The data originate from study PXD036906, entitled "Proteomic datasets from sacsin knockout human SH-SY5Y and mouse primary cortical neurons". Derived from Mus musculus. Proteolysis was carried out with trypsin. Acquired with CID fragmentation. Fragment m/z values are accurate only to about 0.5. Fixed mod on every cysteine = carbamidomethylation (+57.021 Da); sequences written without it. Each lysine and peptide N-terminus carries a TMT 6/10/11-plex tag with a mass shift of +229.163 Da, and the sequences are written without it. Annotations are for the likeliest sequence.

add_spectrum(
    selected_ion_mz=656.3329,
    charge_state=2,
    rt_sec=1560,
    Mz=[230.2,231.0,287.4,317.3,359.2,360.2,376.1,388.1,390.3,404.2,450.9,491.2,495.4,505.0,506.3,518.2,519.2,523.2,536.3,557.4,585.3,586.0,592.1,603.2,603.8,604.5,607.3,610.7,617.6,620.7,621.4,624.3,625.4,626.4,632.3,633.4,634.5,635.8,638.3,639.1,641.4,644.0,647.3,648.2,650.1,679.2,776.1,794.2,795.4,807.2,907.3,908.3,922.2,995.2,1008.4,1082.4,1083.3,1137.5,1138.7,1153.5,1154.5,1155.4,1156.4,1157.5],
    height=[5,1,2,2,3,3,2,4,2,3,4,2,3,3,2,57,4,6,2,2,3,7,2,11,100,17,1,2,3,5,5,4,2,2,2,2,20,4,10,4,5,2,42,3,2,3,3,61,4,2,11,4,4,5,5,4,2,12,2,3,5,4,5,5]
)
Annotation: 518.2 = y4; 995.2 = y9; 404.2 = b2 +SS; 491.2 = b3 +S; 592.1 = b4 +T; 679.2 = b5 +S; 794.2 = b6 +D; 907.3 = b7 +I; 1008.4 = b8 +T; 1137.5 = b9 +E; 388.1 = y3-NH3; 376.1 = a2; 647.3 = prec-H2O++; 519.2 = y4 iso1
Potential peptides: {"SSSTSDITER": "high"}
Mods: only the fixed ones
Calculated mass: 1310.6517 Da
Error: -0.3 ppm
Bonds covered: 9 of 9
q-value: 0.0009
Species: Mus musculus
Measured neutral mass: 1310.651 Da
Order not fixed by the main ion series: none